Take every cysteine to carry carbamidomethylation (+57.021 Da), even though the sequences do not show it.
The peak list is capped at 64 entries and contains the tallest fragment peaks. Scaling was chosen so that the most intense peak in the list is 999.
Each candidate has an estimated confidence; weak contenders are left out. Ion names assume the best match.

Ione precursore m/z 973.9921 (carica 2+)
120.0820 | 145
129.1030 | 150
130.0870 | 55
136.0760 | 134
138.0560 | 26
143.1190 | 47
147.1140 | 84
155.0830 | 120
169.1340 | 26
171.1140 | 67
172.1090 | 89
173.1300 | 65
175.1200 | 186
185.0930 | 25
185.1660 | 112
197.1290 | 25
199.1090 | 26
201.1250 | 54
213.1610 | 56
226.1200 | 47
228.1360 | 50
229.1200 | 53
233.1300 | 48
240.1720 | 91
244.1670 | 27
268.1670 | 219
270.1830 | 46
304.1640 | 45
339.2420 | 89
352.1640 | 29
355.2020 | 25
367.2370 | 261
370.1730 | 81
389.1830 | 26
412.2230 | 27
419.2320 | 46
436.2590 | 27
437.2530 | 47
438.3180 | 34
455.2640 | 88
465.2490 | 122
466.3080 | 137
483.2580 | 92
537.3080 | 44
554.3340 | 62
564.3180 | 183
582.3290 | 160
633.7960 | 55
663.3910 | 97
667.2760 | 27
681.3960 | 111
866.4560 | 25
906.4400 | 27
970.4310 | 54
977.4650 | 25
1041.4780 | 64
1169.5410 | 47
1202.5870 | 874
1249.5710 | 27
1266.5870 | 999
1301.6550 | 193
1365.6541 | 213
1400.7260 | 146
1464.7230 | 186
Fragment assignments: 1266.5870 (y11); 1202.5870 (y11-CH4SO); 367.2370 (internal PGIV); 268.1670 (internal PGI); 1365.6541 (y12); 1301.6550 (y12-CH4SO); 175.1200 (y1); 1464.7230 (y13); 564.3180 (b7-H2O); 582.3290 (b7); 1400.7260 (y13-CH4SO); 120.0820 (imm. F); 466.3080 (internal PGIVV); 465.2490 (b6-H2O); 155.0830 (internal PG); 185.1660 (internal IV-CO); 681.3960 (b8); 663.3910 (b8-H2O); 483.2580 (b6); 455.2640 (a6); 370.1730 (b5); 171.1140 (internal GI); 1041.4780 (y9); 554.3340 (a7); 213.1610 (internal IV); 633.7960 (y11 2+); 970.4310 (y8); 226.1200 (internal PQ); 143.1190 (internal GI-CO); 1169.5410 (y10); 270.1830 (internal GIV); 304.1640 (y2); 352.1640 (b5-H2O); 906.4400 (y8-CH4SO); 1249.5710 (y11-NH3); 667.2760 (y5); 169.1340 (internal VP-CO); 197.1290 (internal VP); 185.0930 (internal SP); 355.2020 (internal SPGI)
Match: AGSPGIVVPQAGFVSM[Oxidation]EER (near certain, 99%)
Mods: oxidation on M16; Formula: C84H135N23O28S; Intensity explained: 80%; Bonds covered: 10 of 18; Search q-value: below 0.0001; Measured neutral mass: 1945.970 Da

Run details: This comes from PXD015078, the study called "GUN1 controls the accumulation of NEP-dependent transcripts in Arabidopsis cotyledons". Organism(s): Arabidopsis thaliana. Experimental condition: strain: Col-0; genotype: wild type; material: seedlings (cotyledons); treatment: lincomycin; time: 6 days after sowing; extract: soluble protein fraction. Proteins were cut into peptides with trypsin. Acquired on Q Exactive.